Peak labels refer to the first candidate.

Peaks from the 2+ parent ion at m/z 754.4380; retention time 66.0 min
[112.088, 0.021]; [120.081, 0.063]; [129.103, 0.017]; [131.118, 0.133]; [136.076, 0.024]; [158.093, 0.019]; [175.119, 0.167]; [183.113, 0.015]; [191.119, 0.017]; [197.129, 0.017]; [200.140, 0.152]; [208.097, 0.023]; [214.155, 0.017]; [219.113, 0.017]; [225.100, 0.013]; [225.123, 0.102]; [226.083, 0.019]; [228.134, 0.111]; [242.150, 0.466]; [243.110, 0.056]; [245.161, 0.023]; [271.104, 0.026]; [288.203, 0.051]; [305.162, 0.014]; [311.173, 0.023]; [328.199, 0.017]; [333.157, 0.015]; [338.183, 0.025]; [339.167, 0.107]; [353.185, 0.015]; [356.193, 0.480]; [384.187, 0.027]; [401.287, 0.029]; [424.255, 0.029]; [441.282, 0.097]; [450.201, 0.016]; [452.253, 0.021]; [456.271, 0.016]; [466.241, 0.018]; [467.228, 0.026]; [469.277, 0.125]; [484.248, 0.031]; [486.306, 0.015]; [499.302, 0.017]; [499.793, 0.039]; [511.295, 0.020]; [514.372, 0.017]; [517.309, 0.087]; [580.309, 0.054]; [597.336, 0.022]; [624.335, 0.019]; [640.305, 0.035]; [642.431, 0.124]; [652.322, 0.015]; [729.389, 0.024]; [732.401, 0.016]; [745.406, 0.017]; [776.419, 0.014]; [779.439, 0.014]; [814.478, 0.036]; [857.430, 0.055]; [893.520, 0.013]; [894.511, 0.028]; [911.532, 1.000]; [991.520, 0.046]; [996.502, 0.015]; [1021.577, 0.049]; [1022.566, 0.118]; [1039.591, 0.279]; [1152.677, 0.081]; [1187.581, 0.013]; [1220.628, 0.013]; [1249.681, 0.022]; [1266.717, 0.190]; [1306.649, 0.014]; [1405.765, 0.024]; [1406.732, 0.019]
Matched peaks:
175.12,y1
288.20,y2
401.29,y3
514.37,y4
642.43,y5
814.48,y7
911.53,y8
456.27,y8²⁺
1039.59,y9
1152.68,y10
1266.72,y11
242.15,b2
356.19,b3
469.28,b4
597.34,b5
158.09,y1-NH3
893.52,y8-H2O
894.51,y8-NH3
1021.58,y9-H2O
1022.57,y9-NH3
511.30,y9-H2O²⁺
1249.68,y11-NH3
225.12,b2-NH3
338.18,b3-H2O
339.17,b3-NH3
452.25,b4-NH3
580.31,b5-NH3
214.16,a2
328.20,a3
441.28,a4
200.14,internal NI-CO
228.13,internal NI
243.11,internal QN
484.25,internal QNIQ
624.34,internal PGDQII
112.09,imm(R-NH3)
Putative peptide: LQNIQPGDQIILR
P(correct): 90%
Calculated monoisotopic mass: 1506.8518 Da
Error: +6.4 ppm
Bond coverage: 10 of 12
Organism: Paracoccus denitrificans
Observed mass: 1506.861 Da
Stretches of unproven order: L1-Q2, G7-D8

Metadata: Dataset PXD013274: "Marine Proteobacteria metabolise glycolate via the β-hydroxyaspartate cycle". Source species: Paracoccus denitrificans PD1222. Conditions of this sample: strain: PD1222; material: cells; time: mid-exponential phase; extract: SDS lysate, tryptic peptides (SP3). Proteins were digested with trypsin. MS/MS acquired on Q Exactive.